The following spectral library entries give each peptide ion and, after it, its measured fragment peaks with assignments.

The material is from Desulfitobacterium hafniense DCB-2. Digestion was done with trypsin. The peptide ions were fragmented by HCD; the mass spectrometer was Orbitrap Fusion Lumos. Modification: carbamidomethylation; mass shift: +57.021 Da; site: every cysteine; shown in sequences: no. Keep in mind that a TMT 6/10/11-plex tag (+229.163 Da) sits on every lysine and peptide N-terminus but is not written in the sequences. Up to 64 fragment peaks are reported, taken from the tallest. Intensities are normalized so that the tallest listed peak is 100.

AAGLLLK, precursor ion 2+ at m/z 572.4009
m=989.676;h=62.3
m=988.677;h=61.0
m=986.668;h=58.7
m=986.589;h=1.6
m=985.670;h=49.7
m=971.658;h=4.1
m=970.665;h=2.2
m=968.651;h=3.5
m=967.660;h=1.9
m=914.631;h=25.1
m=843.593;h=36.5 y(6)
m=835.556;h=1.6
m=833.561;h=1.8
m=829.539;h=1.6
m=801.463;h=1.8
m=786.535;h=8.4
m=785.551;h=1.9
m=772.555;h=27.6 y(5)
m=768.524;h=28.3 b(6)
m=740.529;h=3.7 a(6)
m=715.534;h=10.3 y(4)
m=688.475;h=1.7
m=655.439;h=66.8 b(5)
m=627.444;h=7.9 a(5)
m=602.449;h=33.7 y(3)
m=563.396;h=3.0 precursor-H2O^2+
m=554.318;h=3.7
m=542.354;h=72.5 b(4)
m=514.359;h=27.3 a(4)
m=489.364;h=41.8 y(2)
m=476.265;h=2.4
m=475.275;h=4.0
m=472.326;h=1.8
m=471.317;h=2.2
m=429.269;h=44.1 b(3)
m=426.274;h=1.5
m=418.253;h=1.5
m=401.274;h=2.8 a(3)
m=381.252;h=1.9
m=376.279;h=54.2 y(1)
m=372.247;h=25.2 b(2)
m=355.236;h=3.9 internal AGLL
m=344.252;h=11.1 a(2)
m=335.243;h=1.9
m=334.246;h=1.8
m=327.241;h=2.8
m=313.189;h=2.2
m=301.209;h=40.2 b(1)
m=285.194;h=1.7
m=284.199;h=3.5 internal GLL
m=273.214;h=26.2 a(1)
m=242.152;h=6.1 internal AGL
m=230.172;h=100.0 cleaved tag
m=222.158;h=2.0
m=221.161;h=2.0
m=218.151;h=2.1
m=200.104;h=1.6
m=188.161;h=7.3
m=186.154;h=7.1
m=178.251;h=3.5
m=176.167;h=2.0
m=176.161;h=4.8
m=175.157;h=2.9
m=173.151;h=6.4
Probability: 0.99